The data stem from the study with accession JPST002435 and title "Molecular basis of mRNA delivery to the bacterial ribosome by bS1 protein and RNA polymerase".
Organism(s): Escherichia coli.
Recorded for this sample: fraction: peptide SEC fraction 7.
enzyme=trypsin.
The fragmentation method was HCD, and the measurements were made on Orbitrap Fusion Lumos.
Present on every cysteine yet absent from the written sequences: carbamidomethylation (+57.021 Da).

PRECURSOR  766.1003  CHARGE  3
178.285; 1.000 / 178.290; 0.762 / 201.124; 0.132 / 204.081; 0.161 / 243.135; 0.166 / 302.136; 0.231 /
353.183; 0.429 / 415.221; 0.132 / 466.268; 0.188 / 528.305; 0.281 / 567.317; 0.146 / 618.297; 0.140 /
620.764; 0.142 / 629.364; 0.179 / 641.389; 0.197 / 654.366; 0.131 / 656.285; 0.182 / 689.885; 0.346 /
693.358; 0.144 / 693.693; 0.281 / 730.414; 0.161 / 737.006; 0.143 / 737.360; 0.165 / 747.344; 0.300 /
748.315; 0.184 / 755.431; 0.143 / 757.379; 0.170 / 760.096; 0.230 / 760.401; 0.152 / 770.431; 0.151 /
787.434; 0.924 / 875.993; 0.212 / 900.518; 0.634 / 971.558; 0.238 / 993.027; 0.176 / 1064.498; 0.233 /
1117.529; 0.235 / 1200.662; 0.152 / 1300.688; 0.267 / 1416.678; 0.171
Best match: TAELLLEVNLGATAIGTGLNTPK
Certainty: 0.99
Modifications: none
Molecular formula: C101H174N26O34
Precursor mass error: +4.6 ppm
Bond coverage: 11 of 22
Source protein: Aspartate ammonia-lyase (aspA, Q8XDS0)
Identified fragments: 787.434 is y8; 900.518 is y9; 528.305 is b5; 971.558 is y10; 302.136 is b3; 760.096 is precursor-H2O+++; 875.993 is y18-H2O++; 641.389 is b6; 629.364 is y6; 730.414 is y7; 1200.662 is y13; 770.431 is b7; 415.221 is b4